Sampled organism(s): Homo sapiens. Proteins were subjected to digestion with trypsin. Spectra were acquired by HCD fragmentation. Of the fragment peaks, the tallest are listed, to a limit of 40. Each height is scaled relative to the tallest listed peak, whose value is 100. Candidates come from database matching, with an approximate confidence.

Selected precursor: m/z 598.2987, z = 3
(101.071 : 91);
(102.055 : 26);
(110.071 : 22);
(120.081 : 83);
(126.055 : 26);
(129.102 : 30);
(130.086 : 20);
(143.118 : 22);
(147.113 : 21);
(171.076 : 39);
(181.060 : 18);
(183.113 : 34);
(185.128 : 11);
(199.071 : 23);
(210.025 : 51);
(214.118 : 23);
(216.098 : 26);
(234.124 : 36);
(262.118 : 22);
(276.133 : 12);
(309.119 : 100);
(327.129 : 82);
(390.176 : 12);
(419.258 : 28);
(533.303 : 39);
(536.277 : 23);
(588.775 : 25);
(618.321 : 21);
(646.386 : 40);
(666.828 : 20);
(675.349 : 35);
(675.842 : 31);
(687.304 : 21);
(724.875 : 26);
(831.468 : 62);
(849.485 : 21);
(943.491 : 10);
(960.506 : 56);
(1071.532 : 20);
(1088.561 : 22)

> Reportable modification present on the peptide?
No, none.

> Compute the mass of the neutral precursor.
Neutral mass = 3 × (m/z − 1.00728) = 1791.874 Da.

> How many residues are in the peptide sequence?
Peptide length = 16 residues.

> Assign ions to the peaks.
147.113 → y1
419.258 → y4
533.303 → y5
646.386 → y6
831.468 → y8
960.506 → y9
1088.561 → y10
618.321 → y11++
675.349 → y12++
724.875 → y13++
129.102 → y1-H2O
130.086 → y1-NH3
943.491 → y9-NH3
1071.532 → y10-NH3
536.277 → y10-NH3++
666.828 → y12-NH3++
199.071 → b2-H2O
327.129 → b3-H2O
687.304 → b6-H2O
102.055 → a1
214.118 → VN internal
216.098 → SQ internal
234.124 → NF-CO internal
262.118 → NF internal
276.133 → FQ internal
390.176 → NFQ internal
101.071 → Imm-Q
120.081 → Imm-F

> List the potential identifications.
ESQVNFQEGQLNSGKK
How sure: confident, 99%

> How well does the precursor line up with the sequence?
The theoretical m/z is 598.2990, which gives an error of -0.5 ppm.

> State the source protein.
Centromere protein F (CENPF, P49454), residues 94 to 109.